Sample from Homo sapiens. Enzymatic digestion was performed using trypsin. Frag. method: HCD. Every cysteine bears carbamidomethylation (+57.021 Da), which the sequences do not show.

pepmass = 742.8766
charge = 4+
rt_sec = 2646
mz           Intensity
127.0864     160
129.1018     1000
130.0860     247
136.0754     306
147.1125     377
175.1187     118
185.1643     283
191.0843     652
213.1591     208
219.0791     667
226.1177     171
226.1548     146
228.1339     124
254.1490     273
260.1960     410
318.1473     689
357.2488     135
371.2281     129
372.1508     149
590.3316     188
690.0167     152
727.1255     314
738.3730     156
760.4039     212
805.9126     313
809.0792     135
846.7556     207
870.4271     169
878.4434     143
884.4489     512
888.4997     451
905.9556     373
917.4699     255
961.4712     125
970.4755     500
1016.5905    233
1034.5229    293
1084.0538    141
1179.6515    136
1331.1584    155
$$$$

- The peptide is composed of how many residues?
  Its length is 26 residues.

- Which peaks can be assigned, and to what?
  147.1125: y1
260.1960: y2
760.4039: y6
888.4997: y7
1016.5905: y8
1179.6515: y9
590.3316: y9 2+
805.9126: y14 2+
870.4271: y15 2+
905.9556: y16 2+
970.4755: y17 2+
1034.5229: y18 2+
690.0167: y18 3+
1084.0538: y19 2+
846.7556: y22 3+
884.4489: y23 3+
917.4699: y24 3+
219.0791: b2
318.1473: b3
129.1018: y1-H2O
130.0860: y1-NH3
371.2281: y3-H2O
961.4712: y17-H2O 2+
254.1490: b3-CH4SO
191.0843: a2
738.3730: precursor-H2O 4+
185.1643: int(VL-CO)
213.1591: int(VL)
228.1339: int(LN)
372.1508: int(NEQ)
136.0754: immonium Y

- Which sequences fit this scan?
  M[Oxidation]AVLNEQVKEAEGSSAEYKKEIEELK
Estimated confidence: 99%

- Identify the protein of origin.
  Nuclear autoantigenic sperm protein (NASP, P49321), residues 618 to 643.

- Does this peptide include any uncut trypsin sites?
  The number of missed sites is 3: after K9, K19 and K20.